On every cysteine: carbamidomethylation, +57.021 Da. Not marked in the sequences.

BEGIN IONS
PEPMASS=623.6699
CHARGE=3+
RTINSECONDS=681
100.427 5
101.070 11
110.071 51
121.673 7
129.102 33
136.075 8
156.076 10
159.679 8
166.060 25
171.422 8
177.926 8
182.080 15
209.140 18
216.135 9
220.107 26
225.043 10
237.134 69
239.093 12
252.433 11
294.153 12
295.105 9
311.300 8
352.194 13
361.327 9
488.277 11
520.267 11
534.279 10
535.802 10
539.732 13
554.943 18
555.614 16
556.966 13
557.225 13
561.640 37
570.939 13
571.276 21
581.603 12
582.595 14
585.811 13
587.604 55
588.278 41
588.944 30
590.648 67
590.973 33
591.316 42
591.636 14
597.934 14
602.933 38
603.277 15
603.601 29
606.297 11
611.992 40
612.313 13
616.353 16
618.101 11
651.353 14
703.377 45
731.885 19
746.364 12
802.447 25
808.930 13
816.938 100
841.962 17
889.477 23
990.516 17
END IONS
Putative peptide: VHGLSKEQTSVSGAQKGR
Confidence: 90%
Chemical formula: C77H133N27O27; Theoretical neutral mass: 1867.9864 Da; Precursor error: +0.8 ppm; Explained intensity: 36%; Protein match: Semenogelin-1 (SEMG1, P04279); Position in protein: 168-185; Taxon: Homo sapiens; Measured neutral mass: 1867.988 Da; Peptide ends: one end was not made by the enzyme; Order not shown by the fragments: S5-Q8, G13-R18
Peak labels: 101.070 Q immonium, 110.071 H immonium, 209.140 a(2), 237.134 b(2), 294.153 b(3), 352.194 y(7)^2, 534.279 b(10)^2, 590.648 y(17)^3, 616.353 y(6), 703.377 y(7), 731.885 y(14)^2, 802.447 y(8), 816.938 y(16)^2, 889.477 y(9), 990.516 y(10)

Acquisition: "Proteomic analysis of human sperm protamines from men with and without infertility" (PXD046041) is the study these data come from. Organism(s): Homo sapiens. Sample details: material: sperm; extract: acid-extracted protamines, gel bands of protamine 1 and 2. Peptides were generated by digestion with chymotrypsin. Note that the instrument was Orbitrap Fusion Lumos.